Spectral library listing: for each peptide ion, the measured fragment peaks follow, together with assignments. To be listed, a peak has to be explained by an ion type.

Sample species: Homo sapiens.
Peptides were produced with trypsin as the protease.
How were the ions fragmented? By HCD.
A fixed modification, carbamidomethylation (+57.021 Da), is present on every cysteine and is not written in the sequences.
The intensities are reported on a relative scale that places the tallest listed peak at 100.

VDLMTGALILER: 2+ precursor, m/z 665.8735
[872.521, 100] "y8"
[771.474, 56] "y7"
[1003.562, 45] "y9"
[328.187, 38] "b3"
[215.103, 27] "b2"
[175.119, 20] "y1"
[199.181, 16] "int(LI-28)"
[643.415, 15] "y5"
[1116.646, 13] "y10"
[530.331, 13] "y4"
[417.247, 12] "y3"
[714.453, 11] "y6"
[187.108, 10] "a2"
[217.137, 10] "int(LM-28)"
[1231.675, 9] "y11"
[104.053, 9] "imm(M)"
[201.124, 8] "int(DL-28)"
[493.280, 7] "y9-18(2+)"
[229.119, 7] "int(DL)"
[985.556, 6] "y9-18"
[245.132, 6] "int(LM)"
[300.192, 5] "a3"
[304.162, 5] "y2"
[227.176, 5] "int(LI)"
[233.096, 4] "int(MT)"
[549.821, 4] "y10-18(2+)"
[230.113, 3] "int(TGA)"
[854.513, 3] "y8-18"
[346.180, 3] "int(LMT)"
[287.135, 3] "y2-17"
[242.150, 3] "int(GAL)"
[400.220, 3] "y3-17"
[102.056, 3] "imm(E)"
Certainty: high, 99%

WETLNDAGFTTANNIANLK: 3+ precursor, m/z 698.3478
[120.081, 100] "imm(F)"
[159.092, 29] "imm(W)"
[445.278, 25] "y4"
[958.534, 25] "y9"
[786.449, 25] "y7"
[129.103, 23] "y1-18"
[857.484, 21] "y8"
[147.113, 20] "y1"
[215.139, 15] "int(TL)"
[316.129, 15] "b2"
[374.241, 13] "y3"
[1059.584, 13] "y10"
[187.145, 12] "int(TL-28)"
[130.087, 12] "y1-17"
[185.129, 12] "int(IA)"
[672.407, 11] "y6"
[260.198, 11] "y2"
[288.135, 11] "a2"
[887.391, 9] "b8"
[558.363, 9] "y5"
[228.135, 8] "int(LN)"
[221.129, 8] "int(FT-28)"
[186.088, 8] "int(AN)"
[417.178, 7] "b3"
[197.129, 7] "int(TL-18)"
[759.333, 7] "b6"
[157.134, 7] "int(IA-28)"
[102.056, 6] "imm(E)"
[244.094, 6] "int(DAG)"
[249.124, 6] "int(FT)"
[413.215, 5] "int(ANNI)"
Certainty: high, 99%

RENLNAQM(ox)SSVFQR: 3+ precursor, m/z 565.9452
[723.379, 100] "y6"
[627.322, 96] "b5"
[120.081, 82] "imm(F)"
[175.119, 75] "y1"
[450.247, 64] "y3"
[806.417, 53] "y7-64"
[698.361, 50] "b6"
[549.316, 46] "y4"
[870.413, 42] "y7"
[826.417, 42] "b7"
[400.194, 42] "b3"
[636.349, 40] "y5"
[513.280, 38] "b4"
[670.367, 37] "a6"
[101.072, 36] "imm(Q)"
[349.683, 34] "b6(2+)"
[956.431, 29] "b8-17"
[102.056, 27] "imm(E)"
[485.285, 20] "a4"
[610.292, 19] "b5-17"
[314.165, 19] "b5(2+)"
Certainty: high, 99%

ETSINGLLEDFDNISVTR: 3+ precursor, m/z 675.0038
[462.267, 100] "y4"
[804.420, 40] "y7"
[689.393, 34] "y6"
[120.081, 28] "imm(F)"
[1066.515, 27] "y9"
[584.266, 23] "b6-18"
[575.350, 22] "y5"
[951.488, 19] "y8"
[1195.559, 18] "y10"
[375.234, 15] "y3"
[276.166, 15] "y2"
[285.155, 14] "int(ING)"
[697.351, 13] "b7-18"
[175.119, 11] "y1"
[243.134, 9] "int(LE)"
[235.107, 9] "int(DF-28)"
[300.119, 9] "b3-18"
[787.393, 8] "y7-17"
[263.102, 8] "int(DF)"
[358.160, 8] "int(LED)"
[1178.541, 7] "y10-17"
[413.202, 7] "b4-18"
[715.361, 6] "b7"
[259.140, 6] "y2-17"
[1049.493, 6] "y9-17"
[1308.642, 6] "y11"
[215.139, 5] "int(LE-28)"
[173.128, 5] "int(SI-28)"
[1177.545, 5] "y10-18"
[602.276, 5] "b6"
[245.076, 4] "int(ED)"
[213.087, 4] "b2-18"
[227.066, 4] "int(ED-18)"
[672.366, 4] "y6-17"
[810.438, 4] "b8-18"
[934.464, 4] "y8-17"
[230.077, 4] "int(DN)"
[172.071, 4] "int(NG)"
[398.239, 4] "int(INGL)"
[201.123, 3] "int(SI)"
[228.134, 3] "int(IN)"
[231.098, 3] "b2"
[200.139, 3] "int(IN-28)"
[377.144, 3] "int(FDN)"
[318.129, 3] "b3"
[203.103, 3] "a2"
Certainty: high, 99%